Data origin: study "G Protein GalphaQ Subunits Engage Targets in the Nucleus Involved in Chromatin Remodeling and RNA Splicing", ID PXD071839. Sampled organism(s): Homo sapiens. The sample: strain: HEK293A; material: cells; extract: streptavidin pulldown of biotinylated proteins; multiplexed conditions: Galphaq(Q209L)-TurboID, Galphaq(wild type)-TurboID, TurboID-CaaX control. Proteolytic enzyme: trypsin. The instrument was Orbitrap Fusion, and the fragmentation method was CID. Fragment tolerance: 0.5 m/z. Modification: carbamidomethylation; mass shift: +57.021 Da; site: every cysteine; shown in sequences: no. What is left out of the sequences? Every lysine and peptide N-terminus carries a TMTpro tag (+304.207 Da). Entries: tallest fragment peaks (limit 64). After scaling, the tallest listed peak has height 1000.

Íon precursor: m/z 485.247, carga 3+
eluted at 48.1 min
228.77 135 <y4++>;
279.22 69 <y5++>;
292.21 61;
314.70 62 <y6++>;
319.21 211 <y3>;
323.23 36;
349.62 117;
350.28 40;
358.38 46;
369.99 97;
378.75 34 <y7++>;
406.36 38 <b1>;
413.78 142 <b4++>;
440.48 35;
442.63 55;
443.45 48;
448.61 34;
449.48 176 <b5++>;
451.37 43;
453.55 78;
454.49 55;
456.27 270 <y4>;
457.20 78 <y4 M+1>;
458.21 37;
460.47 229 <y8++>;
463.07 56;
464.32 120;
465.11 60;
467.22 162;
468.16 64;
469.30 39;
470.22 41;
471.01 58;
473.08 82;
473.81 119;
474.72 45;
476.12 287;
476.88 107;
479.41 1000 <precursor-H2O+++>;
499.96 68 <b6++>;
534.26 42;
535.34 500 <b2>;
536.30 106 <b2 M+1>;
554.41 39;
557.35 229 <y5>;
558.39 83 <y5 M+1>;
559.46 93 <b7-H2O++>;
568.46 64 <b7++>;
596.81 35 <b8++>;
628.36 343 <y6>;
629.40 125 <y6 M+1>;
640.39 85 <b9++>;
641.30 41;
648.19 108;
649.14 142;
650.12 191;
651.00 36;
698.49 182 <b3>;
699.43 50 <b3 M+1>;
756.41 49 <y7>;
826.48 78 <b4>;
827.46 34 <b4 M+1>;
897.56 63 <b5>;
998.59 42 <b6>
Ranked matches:
1. TEYQATHGSR (confidence 99%)
PTMs: only the fixed ones
Chemical formula: C55[13C]7H97N17[15N]2O21
Monoisotopic mass: 1452.7282 Da
Matched intensity: 64%
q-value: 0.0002
From protein: Band 4.1-like protein 4B (EPB41L4B, Q9H329)
Protein positions: 393-402
Observed mass: 1452.719 Da
Residues whose order the peaks leave open: none